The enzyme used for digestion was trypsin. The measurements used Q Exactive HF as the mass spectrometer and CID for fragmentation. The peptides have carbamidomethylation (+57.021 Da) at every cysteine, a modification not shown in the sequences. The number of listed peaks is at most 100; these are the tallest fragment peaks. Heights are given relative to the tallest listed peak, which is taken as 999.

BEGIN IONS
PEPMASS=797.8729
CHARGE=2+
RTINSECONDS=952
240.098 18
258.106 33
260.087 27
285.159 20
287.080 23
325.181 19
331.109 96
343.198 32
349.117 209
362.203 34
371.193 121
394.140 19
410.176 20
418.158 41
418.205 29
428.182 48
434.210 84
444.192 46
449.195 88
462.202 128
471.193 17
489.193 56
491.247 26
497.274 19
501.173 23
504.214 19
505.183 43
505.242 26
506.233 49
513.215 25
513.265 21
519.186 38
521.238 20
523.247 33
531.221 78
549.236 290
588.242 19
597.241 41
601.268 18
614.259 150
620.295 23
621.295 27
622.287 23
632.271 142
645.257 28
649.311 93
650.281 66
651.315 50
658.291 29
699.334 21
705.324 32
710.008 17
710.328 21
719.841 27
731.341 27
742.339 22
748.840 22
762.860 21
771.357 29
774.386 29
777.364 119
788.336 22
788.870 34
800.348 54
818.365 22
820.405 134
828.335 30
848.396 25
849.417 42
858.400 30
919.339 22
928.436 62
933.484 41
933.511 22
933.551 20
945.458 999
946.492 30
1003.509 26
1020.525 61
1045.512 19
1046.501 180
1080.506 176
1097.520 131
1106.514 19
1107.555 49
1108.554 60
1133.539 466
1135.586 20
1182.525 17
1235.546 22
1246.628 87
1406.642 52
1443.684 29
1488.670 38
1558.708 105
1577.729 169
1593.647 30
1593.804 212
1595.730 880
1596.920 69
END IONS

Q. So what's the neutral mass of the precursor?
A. 1593.731 Da, i.e. (m/z − 1.00728) × 2.

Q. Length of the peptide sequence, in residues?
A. 14 amino acid residues.

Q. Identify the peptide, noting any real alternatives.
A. TSCISTPAQVTCNR [0.99]

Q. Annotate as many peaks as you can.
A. 945.458 y_8, 1133.539 y_10, 549.236 b_5, 349.117 b_3, 1046.501 y_9, 632.271 b_6-H2O, 462.202 b_4, 777.364 y_6, 331.109 b_3-H2O, 649.311 y_5, 449.195 y_3, 1246.628 y_11, 434.210 a_4, 531.221 b_5-H2O, 650.281 b_6, 928.436 b_9-H2O, 800.348 b_8-H2O, 1406.642 y_12, 444.192 b_4-H2O, 788.870 prec-H2O 2+, 848.396 y_7, 622.287 a_6, 818.365 b_8, 521.238 a_5, 497.274 int PAQVT, 1045.512 b_10

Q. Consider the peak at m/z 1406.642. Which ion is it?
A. m/z 1406.642 corresponds to y_12, i.e. the last 12 residues (CISTPAQVTCNR), charge 1+.

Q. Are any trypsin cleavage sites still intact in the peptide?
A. No, none.

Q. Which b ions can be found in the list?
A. b3, b4, b5, b6, b8 and b10.